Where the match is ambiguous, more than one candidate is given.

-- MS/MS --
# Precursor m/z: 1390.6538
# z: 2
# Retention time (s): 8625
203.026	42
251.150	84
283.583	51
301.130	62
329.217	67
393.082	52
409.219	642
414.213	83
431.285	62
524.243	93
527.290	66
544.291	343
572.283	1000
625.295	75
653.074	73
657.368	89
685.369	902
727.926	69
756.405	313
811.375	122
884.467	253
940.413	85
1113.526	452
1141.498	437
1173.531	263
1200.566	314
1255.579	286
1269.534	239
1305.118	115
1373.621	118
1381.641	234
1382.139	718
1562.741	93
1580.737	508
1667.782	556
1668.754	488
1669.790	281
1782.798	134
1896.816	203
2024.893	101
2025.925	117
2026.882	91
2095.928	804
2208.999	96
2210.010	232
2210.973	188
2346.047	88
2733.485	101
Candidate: SALYHIAQNDSPTLQSNEWTDSFR
Confidence: confident
Modified residues: none
Formula: C121H178N34O42
Monoisotopic mass: 2779.2838 Da
Precursor mass error: +3.3 ppm
Bond coverage: 15 of 23
Species: Homo sapiens
Neutral mass: 2779.293 Da
Residues the ladder does not order: S1-Y4, P12-L14, S16-N17, S22-R24
Assignments: y3 = 409.219; y4 = 524.243; y5 = 625.295; y6 = 811.375; y7 = 940.413; y9 = 1141.498; y10 = 1269.534; y13 = 1580.737; y14 = 1667.782; y15 = 1782.798; y16 = 1896.816; y17 = 2024.893; y18 = 2095.928; y19 = 2208.999; y20 = 2346.047; y20 2+ = 1173.531; b5 = 572.283; b6 = 685.369; b7 = 756.405; b8 = 884.467; b10 = 1113.526; b11 = 1200.566; y13-H2O = 1562.741; a5 = 544.291; a6 = 657.368; prec-H2O 2+ = 1381.641; prec-NH3 2+ = 1382.139; internal HI = 251.150; internal YH = 301.130; internal LYH = 414.213; y19 isotope = 2210.010

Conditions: The sample comes from Homo sapiens. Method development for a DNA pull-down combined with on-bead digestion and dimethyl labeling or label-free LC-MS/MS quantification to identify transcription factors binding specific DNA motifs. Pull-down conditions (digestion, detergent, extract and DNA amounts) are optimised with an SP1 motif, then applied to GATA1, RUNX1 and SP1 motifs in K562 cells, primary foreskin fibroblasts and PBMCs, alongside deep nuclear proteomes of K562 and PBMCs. The sample: material: peripheral blood mononuclear cell nuclear extract; treatment: none (nuclear proteome); extract: nuclear extract, FASP digest; method: label-free, SAX fractionation; fraction: SAX pH 3. The experiment used HCD for fragmentation.